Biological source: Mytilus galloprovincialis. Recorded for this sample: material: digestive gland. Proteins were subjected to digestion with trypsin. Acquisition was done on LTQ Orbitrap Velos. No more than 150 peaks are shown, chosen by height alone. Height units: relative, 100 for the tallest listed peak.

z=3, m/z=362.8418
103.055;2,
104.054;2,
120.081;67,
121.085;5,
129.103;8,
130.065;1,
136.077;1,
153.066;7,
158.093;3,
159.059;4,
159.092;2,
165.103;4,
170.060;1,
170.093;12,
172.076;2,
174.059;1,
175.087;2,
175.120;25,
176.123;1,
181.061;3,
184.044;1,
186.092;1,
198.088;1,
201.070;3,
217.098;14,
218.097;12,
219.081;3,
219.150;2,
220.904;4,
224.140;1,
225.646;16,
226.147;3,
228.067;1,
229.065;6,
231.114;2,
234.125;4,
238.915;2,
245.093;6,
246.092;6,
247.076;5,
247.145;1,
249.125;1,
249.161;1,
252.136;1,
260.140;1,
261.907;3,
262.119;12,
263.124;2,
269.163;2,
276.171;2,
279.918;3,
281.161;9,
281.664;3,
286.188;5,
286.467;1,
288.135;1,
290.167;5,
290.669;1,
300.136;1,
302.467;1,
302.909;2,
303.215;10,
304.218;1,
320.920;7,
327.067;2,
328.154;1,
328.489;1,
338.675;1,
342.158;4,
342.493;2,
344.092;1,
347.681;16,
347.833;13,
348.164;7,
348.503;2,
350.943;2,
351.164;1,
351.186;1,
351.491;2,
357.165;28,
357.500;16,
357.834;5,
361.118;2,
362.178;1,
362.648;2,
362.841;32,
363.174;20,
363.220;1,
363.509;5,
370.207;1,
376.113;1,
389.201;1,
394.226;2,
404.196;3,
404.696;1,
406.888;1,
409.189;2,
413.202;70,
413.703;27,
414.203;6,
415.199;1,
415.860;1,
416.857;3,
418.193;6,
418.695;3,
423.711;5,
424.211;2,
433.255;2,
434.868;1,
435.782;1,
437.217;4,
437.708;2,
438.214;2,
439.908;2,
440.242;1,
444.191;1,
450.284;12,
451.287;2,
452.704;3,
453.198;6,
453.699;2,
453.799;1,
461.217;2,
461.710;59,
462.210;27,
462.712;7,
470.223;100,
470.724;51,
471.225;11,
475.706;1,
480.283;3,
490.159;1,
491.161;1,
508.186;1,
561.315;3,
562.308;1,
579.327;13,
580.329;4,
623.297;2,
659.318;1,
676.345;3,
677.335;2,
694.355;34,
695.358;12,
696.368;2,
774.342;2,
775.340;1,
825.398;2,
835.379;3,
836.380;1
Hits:
1. FNMDEFKR, 99%
Mods: none
Molecular formula: C48H71N13O14S
Error: +6.6 ppm
Matched intensity: 77%
Bonds covered: 7 of 7
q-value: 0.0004
Protein match: Elongation factor 1-gamma (MGAL_10B038562, A0A8B6FH66)
Order not shown by the fragments: none
Interpreted peaks: Imm-M = 104.054, Imm-F = 120.081, Imm-F isotope = 121.085, y1-NH3+ = 158.093, y1+ = 175.120, y1+ isotope = 176.123, int. NM-CO = 218.097, int. MD-CO = 219.081, y3++ = 225.646, y3++ isotope = 226.147, a2+ = 234.125, b2-NH3+ = 245.093, int. NM = 246.092, int. MD = 247.076, b2+ = 262.119, b2+ isotope = 263.124, int. FK = 276.171, y4-H2O++ = 281.161, y4-H2O++ isotope = 281.664, y2-NH3+ = 286.188, y4++ = 290.167, y4++ isotope = 290.669, y2+ = 303.215, y2+ isotope = 304.218, y5-H2O++ = 338.675, y5++ = 347.681, parent-NH3+++ = 357.165, parent-NH3+++ isotope = 357.500, parent-NH3+++ 2nd isotope = 357.834, int. NMD = 361.118, parent+++ = 362.841, parent+++ isotope = 363.174, parent+++ 2nd isotope = 363.509, y6-H2O++ = 404.196, y6-H2O++ isotope = 404.696, y6++ = 413.202, y6++ isotope = 413.703, y6++ 2nd isotope = 414.203, y3-NH3+ = 433.255, y3+ = 450.284, y3+ isotope = 451.287, y7-H2O++ = 461.217, y7-NH3++ = 461.710, y7-NH3++ isotope = 462.210, y7-NH3++ 2nd isotope = 462.712, y7++ = 470.223, y7++ isotope = 470.724, y7++ 2nd isotope = 471.225, int. NMDE = 490.159, b4-NH3+ = 491.161, b4+ = 508.186, y4-H2O+ = 561.315, y4+ = 579.327, y4+ isotope = 580.329, y5-H2O+ = 676.345, y5+ = 694.355, y5+ isotope = 695.358, y6+ = 825.398